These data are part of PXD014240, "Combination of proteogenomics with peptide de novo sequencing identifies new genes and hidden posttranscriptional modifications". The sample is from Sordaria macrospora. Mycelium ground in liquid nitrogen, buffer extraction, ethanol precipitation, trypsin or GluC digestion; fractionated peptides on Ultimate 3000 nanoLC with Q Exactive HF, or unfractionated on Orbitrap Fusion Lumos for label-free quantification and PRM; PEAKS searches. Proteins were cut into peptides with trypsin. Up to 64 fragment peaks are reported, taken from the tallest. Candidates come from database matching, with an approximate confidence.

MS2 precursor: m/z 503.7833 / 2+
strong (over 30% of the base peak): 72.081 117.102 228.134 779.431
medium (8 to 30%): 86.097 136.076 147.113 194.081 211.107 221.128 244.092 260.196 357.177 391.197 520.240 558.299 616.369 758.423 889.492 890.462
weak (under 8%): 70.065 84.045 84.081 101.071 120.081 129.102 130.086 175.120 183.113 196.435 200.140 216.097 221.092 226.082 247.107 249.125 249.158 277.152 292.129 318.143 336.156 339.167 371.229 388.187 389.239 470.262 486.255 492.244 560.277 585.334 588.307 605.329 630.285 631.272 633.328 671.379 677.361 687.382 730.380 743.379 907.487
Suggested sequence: VQYLNEIK
Estimated confidence: very strong, 99%
Modifications: none | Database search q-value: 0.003 | Source protein: Elongation factor 2 (SMACR_00852, A0A8S9A7J5) | Residues: 654-661 | Cleavage: one end was not made by the enzyme | Order not shown by the fragments: L4-N5
Ions assigned: y_1 at 147.11, y_2 at 260.20, y_3 at 389.24, y_5 at 616.37, y_6 at 779.43, y_7 at 907.49, b_2 at 228.13, b_3 at 391.20, y_1-H2O at 129.10, y_1-NH3 at 130.09, y_3-H2O at 371.23, y_4-NH3 at 486.26, y_7-NH3 at 890.46, b_2-NH3 at 211.11, a_2 at 200.14, int. NE-CO at 216.10, int. NE-H2O at 226.08, int. NE at 244.09, int. YL-CO at 249.16, int. YL at 277.15, int. QY at 292.13, int. LNE-H2O at 339.17, int. LNE at 357.18, int. LNEI at 470.26, int. YLNE at 520.24, immonium V at 72.08, immonium E-H2O at 84.05, immonium K-NH3 at 84.08, immonium L/I at 86.10, immonium Q at 101.07, immonium Y at 136.08